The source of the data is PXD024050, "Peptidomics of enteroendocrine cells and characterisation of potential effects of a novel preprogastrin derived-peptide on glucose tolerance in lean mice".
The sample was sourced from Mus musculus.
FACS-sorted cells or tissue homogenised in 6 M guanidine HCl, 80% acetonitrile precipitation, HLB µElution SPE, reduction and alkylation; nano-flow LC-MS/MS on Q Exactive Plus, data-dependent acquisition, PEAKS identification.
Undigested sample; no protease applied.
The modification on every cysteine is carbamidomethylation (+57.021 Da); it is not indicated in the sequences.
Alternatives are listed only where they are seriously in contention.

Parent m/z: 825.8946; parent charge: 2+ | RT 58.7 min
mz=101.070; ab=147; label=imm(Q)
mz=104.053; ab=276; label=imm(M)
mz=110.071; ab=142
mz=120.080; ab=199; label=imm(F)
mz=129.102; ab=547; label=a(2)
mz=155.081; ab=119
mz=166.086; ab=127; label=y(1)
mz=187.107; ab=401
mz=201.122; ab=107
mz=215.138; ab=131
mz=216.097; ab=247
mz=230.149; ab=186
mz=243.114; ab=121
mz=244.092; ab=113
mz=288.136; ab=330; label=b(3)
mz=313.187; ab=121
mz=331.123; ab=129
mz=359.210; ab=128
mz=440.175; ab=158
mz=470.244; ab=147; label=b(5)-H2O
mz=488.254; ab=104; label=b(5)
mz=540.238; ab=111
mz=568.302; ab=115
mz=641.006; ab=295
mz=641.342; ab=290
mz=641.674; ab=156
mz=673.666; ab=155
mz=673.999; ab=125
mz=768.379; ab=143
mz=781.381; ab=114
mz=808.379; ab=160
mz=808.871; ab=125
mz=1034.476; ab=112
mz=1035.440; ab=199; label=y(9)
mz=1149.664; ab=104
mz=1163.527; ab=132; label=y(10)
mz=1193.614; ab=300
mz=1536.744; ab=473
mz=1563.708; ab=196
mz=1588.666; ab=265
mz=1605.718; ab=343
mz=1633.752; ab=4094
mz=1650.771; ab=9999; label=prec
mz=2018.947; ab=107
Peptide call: VGMVTKPANEQSQDF - 90%
Modified residues: none; Elemental formula: C70H111N19O25S; Calculated monoisotopic mass: 1649.7719 Da; Intensity explained: 55%; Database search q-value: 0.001; Organism: Mus musculus; Measured neutral mass: 1649.775 Da; Stretches of unproven order: V1-M3, V4-T5, P7-D14